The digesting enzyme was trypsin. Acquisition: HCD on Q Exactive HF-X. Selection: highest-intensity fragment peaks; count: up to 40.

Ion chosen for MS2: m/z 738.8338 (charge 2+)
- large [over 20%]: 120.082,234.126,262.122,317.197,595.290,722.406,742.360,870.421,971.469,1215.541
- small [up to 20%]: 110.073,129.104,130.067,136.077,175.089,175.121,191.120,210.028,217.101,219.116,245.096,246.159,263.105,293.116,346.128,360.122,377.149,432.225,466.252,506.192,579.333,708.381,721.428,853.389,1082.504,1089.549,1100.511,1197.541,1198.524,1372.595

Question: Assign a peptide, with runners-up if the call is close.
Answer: NFDETQFYDAAR
Match probability: 99%

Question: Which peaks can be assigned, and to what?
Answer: 234.13: a2+; 1215.54: y10+; 120.08: imm(F); 262.12: b2+; 742.36: y6+; 971.47: y8+; 870.42: y7+; 595.29: y5+; 317.20: y3+; 175.12: y1+; 1100.51: y9+; 377.15: b3+; 432.23: y4+; 136.08: imm(Y); 246.16: y2+; 506.19: b4+; 245.10: b2-NH3+; 360.12: b3-NH3+; 853.39: y7-NH3+; 1082.50: y9-H2O+; 1198.52: y10-NH3+; 1197.54: y10-H2O+; 263.11: FD internal; 346.13: DET internal

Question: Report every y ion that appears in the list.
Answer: y1, y2, y3, y4, y5, y6, y7, y8, y9 and y10.